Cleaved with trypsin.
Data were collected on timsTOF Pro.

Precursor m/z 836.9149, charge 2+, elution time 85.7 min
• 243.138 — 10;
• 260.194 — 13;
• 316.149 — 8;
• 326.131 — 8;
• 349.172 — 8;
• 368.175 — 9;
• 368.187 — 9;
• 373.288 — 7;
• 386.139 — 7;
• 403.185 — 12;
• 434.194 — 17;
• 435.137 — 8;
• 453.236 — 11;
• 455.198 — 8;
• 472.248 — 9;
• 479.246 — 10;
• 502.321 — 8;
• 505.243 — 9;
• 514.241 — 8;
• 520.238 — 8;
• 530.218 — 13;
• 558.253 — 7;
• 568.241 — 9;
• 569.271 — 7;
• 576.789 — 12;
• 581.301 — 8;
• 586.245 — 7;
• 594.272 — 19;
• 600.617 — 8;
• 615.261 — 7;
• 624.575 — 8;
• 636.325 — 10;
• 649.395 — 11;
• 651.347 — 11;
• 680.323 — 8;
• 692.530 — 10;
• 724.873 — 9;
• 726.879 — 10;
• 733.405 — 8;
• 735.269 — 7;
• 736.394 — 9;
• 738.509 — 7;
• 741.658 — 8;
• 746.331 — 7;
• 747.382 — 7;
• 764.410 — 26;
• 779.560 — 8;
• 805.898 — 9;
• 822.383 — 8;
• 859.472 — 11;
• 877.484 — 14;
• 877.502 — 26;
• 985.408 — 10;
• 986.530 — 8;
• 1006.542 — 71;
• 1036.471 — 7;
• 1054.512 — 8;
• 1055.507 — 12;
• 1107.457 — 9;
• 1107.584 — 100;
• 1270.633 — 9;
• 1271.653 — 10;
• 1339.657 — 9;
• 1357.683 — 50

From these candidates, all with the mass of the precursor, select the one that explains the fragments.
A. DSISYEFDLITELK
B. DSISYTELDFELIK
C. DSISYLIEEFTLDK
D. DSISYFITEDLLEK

Answer: B (DSISYTELDFELIK).

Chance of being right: 99%
Matched peaks:
260.194	y2 +IK
373.288	y3 +L
502.321	y4 +E
649.395	y5 +F
764.410	y6 +D
877.502	y7 +L
1006.542	y8 +E
1107.584	y9 +T
1270.633	y10 +Y
1357.683	y11 +S
316.149	b3 +DSI
403.185	b4 +S
747.382	y6-NH3
1339.657	y11-H2O
726.879	y12-H2O^2